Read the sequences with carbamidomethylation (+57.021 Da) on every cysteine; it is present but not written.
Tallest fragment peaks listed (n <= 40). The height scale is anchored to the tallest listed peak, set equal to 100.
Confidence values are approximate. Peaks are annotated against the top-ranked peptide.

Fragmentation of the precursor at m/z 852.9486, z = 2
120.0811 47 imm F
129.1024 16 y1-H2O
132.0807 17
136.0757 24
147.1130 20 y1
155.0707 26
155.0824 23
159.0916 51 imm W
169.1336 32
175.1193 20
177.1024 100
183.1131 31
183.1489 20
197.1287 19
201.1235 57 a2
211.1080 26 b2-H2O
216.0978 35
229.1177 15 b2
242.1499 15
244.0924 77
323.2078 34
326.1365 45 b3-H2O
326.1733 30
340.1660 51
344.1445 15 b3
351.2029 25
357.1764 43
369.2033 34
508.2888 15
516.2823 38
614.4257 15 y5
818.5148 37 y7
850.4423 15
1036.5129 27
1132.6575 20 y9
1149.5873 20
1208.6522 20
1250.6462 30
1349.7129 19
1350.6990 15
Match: EVDASAWQGFLQLLK [high, 90%]
Mods: none
Formula: C79H121N19O23
Monoisotopic mass: 1703.8883 Da
Share of listed intensity explained: 30%
Cleavages seen: 6 of 14
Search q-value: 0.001
Residues whose order the peaks leave open: E1-V2, A4-A6, W7-Q8, G9-F10, L11-L14

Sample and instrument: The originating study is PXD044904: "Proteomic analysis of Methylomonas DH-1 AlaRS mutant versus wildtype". Sample from Methylomonas sp. The study asks why a single-point mutation (L219M) in alanyl-tRNA synthetase raises lactate tolerance in the methanotroph Methylomonas sp. DH-1. Whole-cell proteomes of strains carrying wild-type AlaRS or AlaRS L219M were compared under normal growth and lactate stress. Recorded for this sample: strain: DH-1; material: cells; medium: nitrate mineral salts medium with 20% methane. Digestion was done with trypsin. For these measurements the instrument was Q Exactive Plus and fragmentation was done by HCD.